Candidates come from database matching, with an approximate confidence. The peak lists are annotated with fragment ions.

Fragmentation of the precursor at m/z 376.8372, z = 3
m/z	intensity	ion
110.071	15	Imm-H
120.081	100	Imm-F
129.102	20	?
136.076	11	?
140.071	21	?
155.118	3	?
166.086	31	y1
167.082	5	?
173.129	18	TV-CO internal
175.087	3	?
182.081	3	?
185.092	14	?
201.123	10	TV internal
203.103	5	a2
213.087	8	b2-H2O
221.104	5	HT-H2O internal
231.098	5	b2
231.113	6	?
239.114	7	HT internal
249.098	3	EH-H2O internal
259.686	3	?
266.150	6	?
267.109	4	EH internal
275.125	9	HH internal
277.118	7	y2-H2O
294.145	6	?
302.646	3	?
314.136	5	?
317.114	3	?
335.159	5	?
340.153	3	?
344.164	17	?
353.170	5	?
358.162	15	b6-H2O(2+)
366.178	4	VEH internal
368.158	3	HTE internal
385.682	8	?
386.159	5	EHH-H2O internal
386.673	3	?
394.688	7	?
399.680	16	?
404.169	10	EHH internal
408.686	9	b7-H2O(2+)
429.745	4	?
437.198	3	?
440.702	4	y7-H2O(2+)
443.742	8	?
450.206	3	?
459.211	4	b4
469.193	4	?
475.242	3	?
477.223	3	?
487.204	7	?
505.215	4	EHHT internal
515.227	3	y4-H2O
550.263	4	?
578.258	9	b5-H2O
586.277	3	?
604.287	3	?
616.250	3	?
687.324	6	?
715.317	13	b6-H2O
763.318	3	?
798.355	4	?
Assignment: ETVEHHTEF
Estimated probability: 0.90
Mods: none
Formula: C49H69N13O18
Monoisotopic mass: 1127.4884 Da
Matched intensity: 57%
Cleavages seen: 3 of 8
Organism: Homo sapiens
Order not fixed by the main ion series: E1-T2, V3-E4, H5-E8

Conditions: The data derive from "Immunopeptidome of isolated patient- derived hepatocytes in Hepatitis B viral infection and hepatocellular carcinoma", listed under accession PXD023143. Origin (species): Homo sapiens. Recorded for this sample: extract: HLA-I bound peptides (immunoprecipitation). These are peptides measured without any protease digest. The spectra come from Orbitrap Fusion Lumos, and fragmentation was by HCD.